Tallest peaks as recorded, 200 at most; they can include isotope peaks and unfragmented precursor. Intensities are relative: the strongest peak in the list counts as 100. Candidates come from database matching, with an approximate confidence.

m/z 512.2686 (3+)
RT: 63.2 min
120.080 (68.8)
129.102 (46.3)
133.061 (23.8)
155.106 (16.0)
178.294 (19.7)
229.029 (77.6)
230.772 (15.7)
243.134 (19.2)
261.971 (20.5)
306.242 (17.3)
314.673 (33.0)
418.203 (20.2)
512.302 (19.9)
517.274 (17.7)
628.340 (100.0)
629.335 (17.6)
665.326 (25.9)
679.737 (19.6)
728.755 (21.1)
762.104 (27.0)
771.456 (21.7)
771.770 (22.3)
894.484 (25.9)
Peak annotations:
m/z 418.203: y3
m/z 628.340: y5
m/z 314.673: y5²⁺
m/z 665.326: b5
m/z 120.080: Imm-F
Peptide: KFM[Oxidation]ELLEPLNER (confidence 0.90)
Modifications: oxidation on M3 | Calculated mass: 1533.7861 Da | Explained intensity: 36% | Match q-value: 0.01 | Stretches of unproven order: K1-L5, L6-E7, P8-L9, N10-R12

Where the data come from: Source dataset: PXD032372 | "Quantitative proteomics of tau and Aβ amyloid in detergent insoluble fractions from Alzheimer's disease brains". The analysed material came from Homo sapiens. Recorded for this sample: material: frontal cortex; clinical group: Alzheimer's disease. The digesting enzyme was Lys-N. Fragmentation was carried out by HCD, with Orbitrap Eclipse as the instrument.